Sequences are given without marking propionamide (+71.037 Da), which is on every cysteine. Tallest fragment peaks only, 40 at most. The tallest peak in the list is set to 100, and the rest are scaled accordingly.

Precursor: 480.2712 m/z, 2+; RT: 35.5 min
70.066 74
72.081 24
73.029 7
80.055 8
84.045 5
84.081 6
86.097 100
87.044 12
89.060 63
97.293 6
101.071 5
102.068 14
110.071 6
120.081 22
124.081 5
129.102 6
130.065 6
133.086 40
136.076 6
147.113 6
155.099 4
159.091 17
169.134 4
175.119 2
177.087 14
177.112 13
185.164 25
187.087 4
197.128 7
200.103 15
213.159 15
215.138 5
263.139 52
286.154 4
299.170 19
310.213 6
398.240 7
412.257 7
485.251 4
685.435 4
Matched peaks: y2+ 263.139, b2+ 213.159, b4+ 412.257, a2+ 185.164, AQ internal 200.103, VW internal 286.154, VAQ internal 299.170, VAQV internal 398.240, AQVW internal 485.251, immonium P 70.066, immonium V 72.081, immonium Q-NH3 84.045, immonium L/I 86.097, immonium Q 101.071, immonium F 120.081, immonium W 159.091
Call: IVAQVWPF
Estimated probability: 25%
Measured neutral mass: 958.528 Da

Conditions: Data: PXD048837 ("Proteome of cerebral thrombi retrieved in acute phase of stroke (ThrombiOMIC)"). The material is from Homo sapiens. Experimental condition: material: cerebral thrombus; clinical group: acute ischemic stroke with large vessel occlusion; treatment: mechanical thrombectomy; extract: gel portion 130-40 kDa, in-gel tryptic digest. The digestion used trypsin. Instrument: Q Exactive (fragmentation by HCD).